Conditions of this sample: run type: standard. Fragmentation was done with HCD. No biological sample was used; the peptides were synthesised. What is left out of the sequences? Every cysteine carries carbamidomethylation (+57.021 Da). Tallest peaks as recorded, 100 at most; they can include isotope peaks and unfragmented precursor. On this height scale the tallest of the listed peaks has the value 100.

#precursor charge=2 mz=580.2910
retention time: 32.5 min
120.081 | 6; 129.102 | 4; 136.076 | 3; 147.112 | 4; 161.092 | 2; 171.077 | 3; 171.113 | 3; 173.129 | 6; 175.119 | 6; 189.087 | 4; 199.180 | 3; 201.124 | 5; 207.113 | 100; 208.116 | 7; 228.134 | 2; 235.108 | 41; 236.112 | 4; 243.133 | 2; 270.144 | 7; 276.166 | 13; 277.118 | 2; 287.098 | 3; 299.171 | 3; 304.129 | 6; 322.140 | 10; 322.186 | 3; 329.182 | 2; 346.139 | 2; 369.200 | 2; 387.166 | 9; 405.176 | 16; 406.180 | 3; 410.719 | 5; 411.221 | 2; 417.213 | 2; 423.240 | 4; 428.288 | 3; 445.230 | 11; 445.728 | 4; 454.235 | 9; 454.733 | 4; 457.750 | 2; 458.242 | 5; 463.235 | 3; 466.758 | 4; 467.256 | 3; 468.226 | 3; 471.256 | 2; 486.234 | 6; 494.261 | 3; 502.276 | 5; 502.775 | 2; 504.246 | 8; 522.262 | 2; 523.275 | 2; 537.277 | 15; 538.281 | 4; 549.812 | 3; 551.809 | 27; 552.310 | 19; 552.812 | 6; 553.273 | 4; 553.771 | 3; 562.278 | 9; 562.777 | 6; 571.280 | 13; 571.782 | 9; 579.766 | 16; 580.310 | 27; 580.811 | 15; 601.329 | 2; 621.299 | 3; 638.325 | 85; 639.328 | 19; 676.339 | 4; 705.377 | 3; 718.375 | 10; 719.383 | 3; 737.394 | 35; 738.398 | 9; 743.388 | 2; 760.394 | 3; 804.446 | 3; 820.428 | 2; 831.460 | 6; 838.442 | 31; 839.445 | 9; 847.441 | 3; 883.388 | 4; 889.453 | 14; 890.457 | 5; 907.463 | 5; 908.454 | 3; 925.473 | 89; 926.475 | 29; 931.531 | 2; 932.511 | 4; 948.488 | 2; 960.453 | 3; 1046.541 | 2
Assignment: SFSTVTNTFR
Estimated probability: 99%
Could also be: none close
Elemental formula: C51H78N14O17
Error: +0.4 ppm
Matched intensity: 65%
Bond coverage: 8 of 9
Stretches of unproven order: S1-F2
Peak labels:
- 207.113: a2
- 925.473: y8
- 638.325: y5
- 235.108: b2
- 737.394: y6
- 838.442: y7
- 926.475: y8 iso1
- 639.328: y5 iso1
- 405.176: b4-H2O
- 537.277: y4
- 571.280: precursor-H2O++
- 322.140: b3
- 738.398: y6 iso1
- 839.445: y7 iso1
- 454.235: y8-H2O++
- 571.782: precursor-H2O++ iso1
- 504.246: b5-H2O
- 208.116: a2 iso1
- 173.129: int TV-CO
- 175.119: y1
- 120.081: imm(F)
- 304.129: b3-H2O
- 907.463: y8-H2O
- 410.719: y7-H2O++
- 201.124: int TV
- 423.240: y3
- 236.112: b2 iso1
- 189.087: int ST
- 538.281: y4 iso1
- 454.733: y8-H2O++ iso1
- 171.077: int ST-H2O
- 908.454: y8-NH3
- 322.186: y2
- 463.235: y8++
- 406.180: b4-H2O iso1
- 621.299: y5-NH3
- 161.092: int ST-CO
- 369.200: y6++
- 411.221: y7-H2O++ iso1
- 820.428: y7-H2O